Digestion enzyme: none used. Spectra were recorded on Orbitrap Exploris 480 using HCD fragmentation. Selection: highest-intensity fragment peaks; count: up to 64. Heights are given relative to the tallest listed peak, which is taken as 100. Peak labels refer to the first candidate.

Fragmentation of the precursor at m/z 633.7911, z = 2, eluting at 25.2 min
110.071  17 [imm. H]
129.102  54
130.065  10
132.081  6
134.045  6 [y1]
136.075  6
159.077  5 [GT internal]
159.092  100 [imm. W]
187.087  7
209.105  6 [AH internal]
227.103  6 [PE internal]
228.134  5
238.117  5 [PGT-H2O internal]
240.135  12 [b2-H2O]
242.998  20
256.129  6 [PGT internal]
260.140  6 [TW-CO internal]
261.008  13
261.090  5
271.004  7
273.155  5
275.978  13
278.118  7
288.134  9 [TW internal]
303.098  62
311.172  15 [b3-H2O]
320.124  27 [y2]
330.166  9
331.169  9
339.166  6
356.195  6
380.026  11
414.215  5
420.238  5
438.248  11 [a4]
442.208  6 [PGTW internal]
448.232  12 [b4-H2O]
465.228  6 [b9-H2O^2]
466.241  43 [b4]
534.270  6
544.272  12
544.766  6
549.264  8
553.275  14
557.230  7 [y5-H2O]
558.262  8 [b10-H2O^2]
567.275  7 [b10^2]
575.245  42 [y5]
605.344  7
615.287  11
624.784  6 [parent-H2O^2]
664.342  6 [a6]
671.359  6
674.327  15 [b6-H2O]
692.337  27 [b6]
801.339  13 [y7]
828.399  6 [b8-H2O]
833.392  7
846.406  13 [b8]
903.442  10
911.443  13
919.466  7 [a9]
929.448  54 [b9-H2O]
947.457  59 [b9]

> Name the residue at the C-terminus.
That is aspartate (D).

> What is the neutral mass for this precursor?
The expression (m/z − 1.00728) × 2 evaluates to 1265.568 Da.

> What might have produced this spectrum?
EKAHPEPGTWD, probability 99%

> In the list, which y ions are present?
y1, y2, y5 and y7.

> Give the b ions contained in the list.
b4, b6, b8, b9 and b10.